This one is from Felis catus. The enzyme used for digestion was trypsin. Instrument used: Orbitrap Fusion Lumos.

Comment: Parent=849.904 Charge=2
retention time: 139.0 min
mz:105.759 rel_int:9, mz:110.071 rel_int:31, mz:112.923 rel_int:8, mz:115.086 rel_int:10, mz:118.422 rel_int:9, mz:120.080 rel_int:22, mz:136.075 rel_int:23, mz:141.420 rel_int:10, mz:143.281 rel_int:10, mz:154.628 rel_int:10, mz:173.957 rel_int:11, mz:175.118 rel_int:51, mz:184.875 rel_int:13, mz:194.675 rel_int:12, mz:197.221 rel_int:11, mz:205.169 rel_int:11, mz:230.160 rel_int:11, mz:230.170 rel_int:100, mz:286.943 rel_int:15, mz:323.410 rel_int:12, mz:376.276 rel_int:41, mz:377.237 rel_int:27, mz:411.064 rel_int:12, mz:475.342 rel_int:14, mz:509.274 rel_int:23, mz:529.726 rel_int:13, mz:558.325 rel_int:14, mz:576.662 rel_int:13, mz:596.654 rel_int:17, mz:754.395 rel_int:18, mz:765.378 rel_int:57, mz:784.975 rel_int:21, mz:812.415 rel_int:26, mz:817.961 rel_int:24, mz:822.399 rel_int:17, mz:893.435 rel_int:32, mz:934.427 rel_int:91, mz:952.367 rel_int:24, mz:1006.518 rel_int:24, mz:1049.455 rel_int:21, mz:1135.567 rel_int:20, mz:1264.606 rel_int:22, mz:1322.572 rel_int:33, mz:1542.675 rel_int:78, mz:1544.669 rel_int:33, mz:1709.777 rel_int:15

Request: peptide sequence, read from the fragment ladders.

The precursor appears at m/z 849.904 with charge 2+; its neutral mass is 1697.793 Da.

The y ladder begins at 19.018 (water plus a proton) and is read from the C-terminus:
y1 175.118: +156.100 = R
y? 934.427: +759.309 = residues not identified by this step
y? 1049.455: +115.028 = D
y? 1322.572: +273.117 = a gap consistent with C(+57.02) + L/I, or S + W
The whole peptide (MH+) lies 376.23 above the last y ion, matching F with the terminal +229.16

Beginning at a proton (1.007), read the b ions from the N-terminus:
b1 377.237: +376.230 = F with the terminal +229.16
b? 765.378: +388.141 = residues not identified by this step
b? 822.399: +57.021 = G
b? 893.435: +71.036 = A
b? 1006.518: +113.083 = L/I
b? 1135.567: +129.049 = E
b? 1264.606: +129.039 = E
From the end of the b ladder to the whole peptide (MH+, less water): 416.18 = residues not identified by this step

Joining the ladders at b 1264.606 and y 175.118: 260.08 = a gap consistent with E + M

These steps get as far as (tmt)-F{273.117}DGALEE{260.08}R, leaving the gaps open. L = Leu or Ile.

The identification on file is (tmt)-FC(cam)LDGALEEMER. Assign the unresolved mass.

C(cam)L weighs 273.115, for the gap of 273.117.
ME weighs 260.083, for the gap of 260.08.
Peptide mass: 1697.796 Da (calculated).

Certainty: 0.99
Identified fragments: tag ion (230.17) | y(8)+ (934.43) | b(4)+ (765.38) | y(1)+ (175.12) | y(11)+ (1322.57) | b(6)+ (893.44) | b(1)+ (377.24) | b(7)+ (1006.52) | a(2)+ (509.27) | b(9)+ (1264.61) | imm F (120.08) | y(9)+ (1049.46) | b(8)+ (1135.57) | b(5)+ (822.40)